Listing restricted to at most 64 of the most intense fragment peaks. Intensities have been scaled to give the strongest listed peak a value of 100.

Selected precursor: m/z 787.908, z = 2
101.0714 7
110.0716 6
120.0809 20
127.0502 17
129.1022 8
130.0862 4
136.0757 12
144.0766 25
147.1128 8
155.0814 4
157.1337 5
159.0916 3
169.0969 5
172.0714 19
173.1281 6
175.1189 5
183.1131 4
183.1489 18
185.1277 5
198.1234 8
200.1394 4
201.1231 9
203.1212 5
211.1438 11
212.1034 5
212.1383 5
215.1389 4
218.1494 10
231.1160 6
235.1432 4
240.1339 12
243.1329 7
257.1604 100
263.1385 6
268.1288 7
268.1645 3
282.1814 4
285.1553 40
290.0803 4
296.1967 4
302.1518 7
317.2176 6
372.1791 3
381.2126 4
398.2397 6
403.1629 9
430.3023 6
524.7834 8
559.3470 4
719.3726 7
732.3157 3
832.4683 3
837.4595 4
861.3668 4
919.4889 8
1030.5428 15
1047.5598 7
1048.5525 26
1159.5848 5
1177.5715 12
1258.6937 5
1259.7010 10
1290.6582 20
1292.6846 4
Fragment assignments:
y1-H2O	129.1022
y1-NH3	130.0862
a1	144.0766
y1	147.1128
b1	172.0714
y2-H2O	200.1394
y2-NH3	201.1231
internal-LE-CO	215.1389
y2	218.1494
internal-LE	243.1329
a2	257.1604
b2-NH3	268.1288
b2	285.1553
internal-C(+57.02)E	290.0803
y3	317.2176
internal-LEE	372.1791
b3-NH3	381.2126
b3	398.2397
internal-LC(+57.02)E	403.1629
y4	430.3023
y5	559.3470
y6	719.3726
y8	919.4889
y10	1177.5715
y11	1290.6582
Possible identities:
1. (+57.02)-NILEESLC(+57.02)ELVAK: strong
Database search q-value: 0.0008
Source protein: DNA-dependent protein kinase catalytic subunit (PRKDC, P78527)
Position in protein: 2335-2347
Measured neutral mass: 1573.801 Da

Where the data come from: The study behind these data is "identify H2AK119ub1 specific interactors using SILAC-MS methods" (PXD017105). Sample source (organism): Homo sapiens. Digested with trypsin. Instrument used: Q Exactive. Fragmentation used: HCD.